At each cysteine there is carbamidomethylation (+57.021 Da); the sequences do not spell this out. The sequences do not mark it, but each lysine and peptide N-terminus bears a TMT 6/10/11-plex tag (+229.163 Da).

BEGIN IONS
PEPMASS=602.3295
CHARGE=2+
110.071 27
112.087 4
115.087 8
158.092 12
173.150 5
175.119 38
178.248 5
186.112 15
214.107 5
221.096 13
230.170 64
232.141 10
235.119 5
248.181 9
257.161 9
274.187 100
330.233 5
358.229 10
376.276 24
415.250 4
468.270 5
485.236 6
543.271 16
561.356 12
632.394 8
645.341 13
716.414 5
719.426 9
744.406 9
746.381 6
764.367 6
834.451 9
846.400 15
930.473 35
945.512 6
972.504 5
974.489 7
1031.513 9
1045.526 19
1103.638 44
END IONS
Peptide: QGETVADVR - 0.99
Explained intensity: 50%
Bond coverage: 6 of 8
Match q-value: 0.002
Source protein: DNA mismatch repair protein Mlh1 (MLH1, P40692)
Location: 197-205
Order not fixed by the main ion series: E3-T4, A6-D7
Peak annotations: y2 = 274.187, tag ion = 230.170, y1 = 175.119, b7 = 930.473, b4 = 645.341, y1-NH3 = 158.092, b1 = 358.229, b5 = 744.406, y2-NH3 = 257.161, a1 = 330.233, a5 = 716.414, b2 = 415.250, imm(R-NH3) = 112.087

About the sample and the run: Material from Homo sapiens was analysed. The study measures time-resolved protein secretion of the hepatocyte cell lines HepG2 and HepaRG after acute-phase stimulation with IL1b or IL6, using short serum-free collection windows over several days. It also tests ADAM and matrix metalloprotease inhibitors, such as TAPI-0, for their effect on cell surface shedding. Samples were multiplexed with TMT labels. Recorded for this sample: material: secretome (cell culture supernatant). enzyme=trypsin. Spectra were acquired on Q Exactive.